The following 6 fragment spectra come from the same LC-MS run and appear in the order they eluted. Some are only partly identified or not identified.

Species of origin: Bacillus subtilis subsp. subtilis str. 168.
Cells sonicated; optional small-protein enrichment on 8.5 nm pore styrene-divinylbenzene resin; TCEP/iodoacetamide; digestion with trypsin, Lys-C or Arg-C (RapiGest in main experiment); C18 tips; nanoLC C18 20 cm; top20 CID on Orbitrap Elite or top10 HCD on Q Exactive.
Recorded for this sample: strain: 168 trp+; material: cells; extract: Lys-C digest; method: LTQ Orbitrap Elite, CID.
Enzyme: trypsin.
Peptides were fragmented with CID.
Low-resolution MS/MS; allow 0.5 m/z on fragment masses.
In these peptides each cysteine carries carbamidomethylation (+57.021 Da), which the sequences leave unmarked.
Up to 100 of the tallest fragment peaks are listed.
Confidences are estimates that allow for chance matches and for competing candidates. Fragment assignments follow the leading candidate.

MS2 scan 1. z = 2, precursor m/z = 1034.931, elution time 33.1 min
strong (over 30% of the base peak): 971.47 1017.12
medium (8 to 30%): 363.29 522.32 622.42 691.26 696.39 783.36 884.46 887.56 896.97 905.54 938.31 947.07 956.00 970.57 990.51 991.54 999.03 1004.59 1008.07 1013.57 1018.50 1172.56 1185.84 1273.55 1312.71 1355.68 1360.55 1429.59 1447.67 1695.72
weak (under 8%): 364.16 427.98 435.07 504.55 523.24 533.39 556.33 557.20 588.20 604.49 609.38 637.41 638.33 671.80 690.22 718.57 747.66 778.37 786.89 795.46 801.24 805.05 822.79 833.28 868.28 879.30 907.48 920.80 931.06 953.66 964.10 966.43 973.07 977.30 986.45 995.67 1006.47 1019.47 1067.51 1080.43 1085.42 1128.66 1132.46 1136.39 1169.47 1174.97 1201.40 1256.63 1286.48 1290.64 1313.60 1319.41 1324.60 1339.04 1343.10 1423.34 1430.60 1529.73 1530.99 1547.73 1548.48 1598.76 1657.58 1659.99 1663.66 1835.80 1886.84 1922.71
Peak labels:
522.32 y5
609.38 y6
696.39 y7
783.36 y8
884.46 y9
971.47 y10
1085.42 y11
1172.56 y12
1273.55 y13
637.41 y13^2
1360.55 y14
1447.67 y15
905.54 y18^2
956.00 y19^2
622.42 b5
1286.48 b12
1547.73 b15
1835.80 b18
1922.71 b19
1067.51 y11-H2O
1256.63 y13-NH3
1429.59 y15-H2O
947.07 y19-H2O^2
691.26 b6-H2O
778.37 b7-H2O
879.30 b8-H2O
966.43 b9-H2O
1080.43 b10-H2O
1355.68 b13-H2O
1529.73 b15-H2O
523.24 y5 iso1
Call: [Carbamyl]-DTFNTSSTSNSTSSSSSNSK
Estimated probability: 0.80
Precursor neutral mass: 2067.847 Da

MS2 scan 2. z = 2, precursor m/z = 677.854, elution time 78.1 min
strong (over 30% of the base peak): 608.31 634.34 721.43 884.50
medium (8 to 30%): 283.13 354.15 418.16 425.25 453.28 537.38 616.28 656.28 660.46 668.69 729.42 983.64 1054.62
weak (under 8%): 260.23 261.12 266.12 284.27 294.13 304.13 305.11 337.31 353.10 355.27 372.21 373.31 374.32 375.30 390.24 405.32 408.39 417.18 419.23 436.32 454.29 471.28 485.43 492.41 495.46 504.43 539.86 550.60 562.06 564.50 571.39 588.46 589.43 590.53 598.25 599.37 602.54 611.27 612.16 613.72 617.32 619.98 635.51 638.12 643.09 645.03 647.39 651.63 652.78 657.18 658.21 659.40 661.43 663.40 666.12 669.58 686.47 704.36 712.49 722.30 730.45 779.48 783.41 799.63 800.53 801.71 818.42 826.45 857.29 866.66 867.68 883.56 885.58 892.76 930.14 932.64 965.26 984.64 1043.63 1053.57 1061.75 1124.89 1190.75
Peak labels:
294.13 y2
537.38 y4
608.31 y5
721.43 y6
884.50 y7
983.64 y8
1054.62 y9
372.21 b3
471.28 b4
634.34 b5
405.32 y3-H2O
704.36 y6-NH3
283.13 b2-H2O
354.15 b3-H2O
453.28 b4-H2O
616.28 b5-H2O
729.42 b6-H2O
800.53 b7-H2O
1043.63 b9-H2O
668.69 precursor-H2O^2
635.51 b5 iso1
722.30 y6 iso1
801.71 b7-H2O iso1
885.58 y7 iso1
984.64 y8 iso1
Call: EK[Carbamyl]AVYLANEFK
Estimated probability: 0.65
Lower-ranked matches: [Carbamyl]-EKAVYLANEFK 0.25
Precursor neutral mass: 1353.693 Da

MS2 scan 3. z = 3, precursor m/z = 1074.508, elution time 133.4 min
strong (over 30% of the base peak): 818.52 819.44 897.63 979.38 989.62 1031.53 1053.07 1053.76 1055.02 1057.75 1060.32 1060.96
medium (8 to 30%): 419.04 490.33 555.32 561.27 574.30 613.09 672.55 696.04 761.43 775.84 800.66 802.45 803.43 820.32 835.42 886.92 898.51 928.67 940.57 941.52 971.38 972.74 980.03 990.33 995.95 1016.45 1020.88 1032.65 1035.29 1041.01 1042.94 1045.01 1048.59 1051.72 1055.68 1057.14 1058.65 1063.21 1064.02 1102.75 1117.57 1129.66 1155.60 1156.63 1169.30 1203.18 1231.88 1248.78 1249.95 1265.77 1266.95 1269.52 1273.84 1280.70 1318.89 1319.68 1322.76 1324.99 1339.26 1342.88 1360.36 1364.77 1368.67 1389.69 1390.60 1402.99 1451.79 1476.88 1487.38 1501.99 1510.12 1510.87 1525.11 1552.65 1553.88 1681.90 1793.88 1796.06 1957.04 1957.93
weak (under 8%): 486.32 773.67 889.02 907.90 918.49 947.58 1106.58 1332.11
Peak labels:
490.33 y5
561.27 y6
761.43 y8
818.52 y9
989.62 y10
1102.75 y11
1265.77 y12
835.42 y15^2
1368.67 y24^2
486.32 b4
940.57 b8
1155.60 b10
1389.69 b12
1552.65 b13
1793.88 b15
897.63 b15^2
1957.04 b16
979.38 b16^2
1060.32 b17^2
1266.95 b21^2
1248.78 y12-NH3
907.90 y16-H2O^2
1051.72 b17-H2O^2
819.44 y9 iso1
941.52 b8 iso1
1249.95 y12-NH3 iso1
1390.60 b12 iso1
1957.93 b16 iso1
Call: WALDPNNESQYAYQLYYIK[Carbamyl]GAEAANTGK
Estimated probability: 0.90
Precursor neutral mass: 3220.502 Da

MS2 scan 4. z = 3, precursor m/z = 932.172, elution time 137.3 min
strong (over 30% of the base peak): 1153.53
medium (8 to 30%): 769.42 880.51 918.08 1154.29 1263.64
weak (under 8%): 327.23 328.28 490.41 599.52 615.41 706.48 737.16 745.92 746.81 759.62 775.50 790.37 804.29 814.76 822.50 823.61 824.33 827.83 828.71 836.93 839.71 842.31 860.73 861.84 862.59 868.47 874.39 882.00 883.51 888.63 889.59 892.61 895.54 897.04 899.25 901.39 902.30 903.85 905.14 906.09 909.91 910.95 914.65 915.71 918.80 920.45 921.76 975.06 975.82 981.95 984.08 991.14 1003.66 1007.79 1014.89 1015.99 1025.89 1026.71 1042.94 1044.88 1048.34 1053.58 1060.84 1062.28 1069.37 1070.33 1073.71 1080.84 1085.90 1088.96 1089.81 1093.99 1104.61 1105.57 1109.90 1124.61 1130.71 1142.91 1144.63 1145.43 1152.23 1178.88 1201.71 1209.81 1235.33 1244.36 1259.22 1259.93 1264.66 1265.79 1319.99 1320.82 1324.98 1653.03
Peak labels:
746.81 y12^2
804.29 y13^2
918.08 y15^2
975.06 y16^2
1025.89 y17^2
1069.37 y18^2
1104.61 y19^2
1153.53 y20^2
769.42 y20^3
823.61 y21^3
1263.64 y22^2
880.51 y23^3
327.23 b3
888.63 b16^2
Call: [Carbamyl]-LLGYPASTNLDDYVLPRGYRLLNK
Estimated probability: 0.85
Precursor neutral mass: 2793.494 Da

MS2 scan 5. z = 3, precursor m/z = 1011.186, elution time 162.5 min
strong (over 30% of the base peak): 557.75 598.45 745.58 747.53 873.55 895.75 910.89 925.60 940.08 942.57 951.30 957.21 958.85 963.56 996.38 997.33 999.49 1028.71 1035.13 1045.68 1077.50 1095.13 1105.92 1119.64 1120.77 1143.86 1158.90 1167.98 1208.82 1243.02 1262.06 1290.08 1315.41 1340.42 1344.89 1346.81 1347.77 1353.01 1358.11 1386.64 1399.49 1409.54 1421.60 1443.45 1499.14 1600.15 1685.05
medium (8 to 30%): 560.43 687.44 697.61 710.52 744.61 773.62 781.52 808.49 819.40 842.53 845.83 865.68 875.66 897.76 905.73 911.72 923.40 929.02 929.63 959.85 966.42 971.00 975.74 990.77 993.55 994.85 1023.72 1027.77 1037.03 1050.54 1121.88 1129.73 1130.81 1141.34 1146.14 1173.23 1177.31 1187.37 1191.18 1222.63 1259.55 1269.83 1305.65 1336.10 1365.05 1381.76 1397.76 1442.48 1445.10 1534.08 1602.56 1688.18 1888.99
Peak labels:
687.44 y7
744.61 y8
875.66 y9
990.77 y10
1119.64 y11
560.43 y11^2
1346.81 y13
1095.13 y21^2
957.21 b18^2
1173.23 b22^2
1208.82 b23^2
1358.11 b26^2
1443.45 b28^2
697.61 b6-H2O
1130.81 y22^2 or b11
1386.64 b13 or b27^2
1347.77 y13 iso1
Call: NLVFQIGAN[Deamidated]ATQQISVNIEDMGADALGIK
Estimated probability: 0.35
Lower-ranked matches: NLVFQIGANATQQISVN[Deamidated]IEDMGADALGIK 0.25; N[Deamidated]LVFQIGANATQQISVNIEDMGADALGIK 0.10; NLVFQIGANATQQ[Deamidated]ISVNIEDMGADALGIK 0.05
Precursor neutral mass: 3030.536 Da

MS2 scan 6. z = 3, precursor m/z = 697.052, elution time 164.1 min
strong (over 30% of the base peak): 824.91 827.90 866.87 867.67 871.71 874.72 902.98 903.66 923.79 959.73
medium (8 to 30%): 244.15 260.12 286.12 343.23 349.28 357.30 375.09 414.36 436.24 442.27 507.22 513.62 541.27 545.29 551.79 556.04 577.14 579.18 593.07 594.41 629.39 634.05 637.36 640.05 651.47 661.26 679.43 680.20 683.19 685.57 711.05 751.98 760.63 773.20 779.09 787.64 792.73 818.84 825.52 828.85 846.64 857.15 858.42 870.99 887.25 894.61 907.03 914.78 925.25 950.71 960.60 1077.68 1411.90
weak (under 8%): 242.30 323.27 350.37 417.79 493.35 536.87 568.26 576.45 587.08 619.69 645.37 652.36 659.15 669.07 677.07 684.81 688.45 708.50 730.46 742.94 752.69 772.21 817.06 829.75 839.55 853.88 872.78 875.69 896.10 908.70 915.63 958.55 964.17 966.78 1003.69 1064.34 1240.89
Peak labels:
244.15 y2
357.30 y3
414.36 y4
545.29 y5
787.64 y7
874.72 y8
779.09 y14^2
827.90 y15^2
870.99 y16^2
349.28 b3
436.24 b4
1003.69 b9
551.79 b10^2
773.20 b14^2
866.87 b16^2
923.79 b17^2
260.12 b2-H2O
493.35 b9-H2O^2
914.78 b17-H2O^2
350.37 b3 iso1
875.69 y8 iso1
Call: [Carbamyl]-SFASPLPFIVISELMGIPK
Estimated probability: 0.90
Precursor neutral mass: 2088.134 Da